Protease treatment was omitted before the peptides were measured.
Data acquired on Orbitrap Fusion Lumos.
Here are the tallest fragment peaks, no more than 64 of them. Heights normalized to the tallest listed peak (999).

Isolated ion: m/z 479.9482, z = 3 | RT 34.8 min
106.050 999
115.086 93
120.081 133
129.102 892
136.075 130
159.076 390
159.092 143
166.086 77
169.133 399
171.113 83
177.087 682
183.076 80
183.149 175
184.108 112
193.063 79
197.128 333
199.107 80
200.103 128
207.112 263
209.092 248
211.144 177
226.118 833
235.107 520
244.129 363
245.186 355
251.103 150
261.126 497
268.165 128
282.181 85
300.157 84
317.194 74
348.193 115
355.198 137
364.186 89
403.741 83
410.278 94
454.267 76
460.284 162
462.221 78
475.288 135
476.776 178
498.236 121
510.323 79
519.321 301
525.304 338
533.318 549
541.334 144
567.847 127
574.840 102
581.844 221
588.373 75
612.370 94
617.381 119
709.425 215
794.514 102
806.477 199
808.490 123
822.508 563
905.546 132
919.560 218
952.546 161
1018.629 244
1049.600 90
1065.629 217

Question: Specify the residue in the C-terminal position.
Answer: Residue: serine (S).

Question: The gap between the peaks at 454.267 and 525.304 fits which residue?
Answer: The peaks are 71.037 apart, matching alanine (A) with residue mass 71.037.

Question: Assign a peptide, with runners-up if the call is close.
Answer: DKPLAKLGEIPVAS
How sure: 0.98

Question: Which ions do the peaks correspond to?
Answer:
  106.05 y1
  159.08 y2-18
  177.09 y2
  226.12 b2-18
  244.13 b2
  268.17 internal PVA
  282.18 internal PLA
  300.16 internal LGE
  355.20 y4-18
  403.74 b8-17(2+)
  410.28 internal KPLA
  454.27 b4
  476.78 b9(2+)
  525.30 b5
  533.32 b10(2+)
  581.84 b11(2+)
  806.48 b8-17
  952.55 b9
  1065.63 b10

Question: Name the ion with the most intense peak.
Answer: Ion: y1. m/z: 106.050. Corresponds to the last residue (S), charge 1+.

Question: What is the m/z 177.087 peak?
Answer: That peak, m/z 177.087, is y2: the last 2 residues (AS), charge 1+.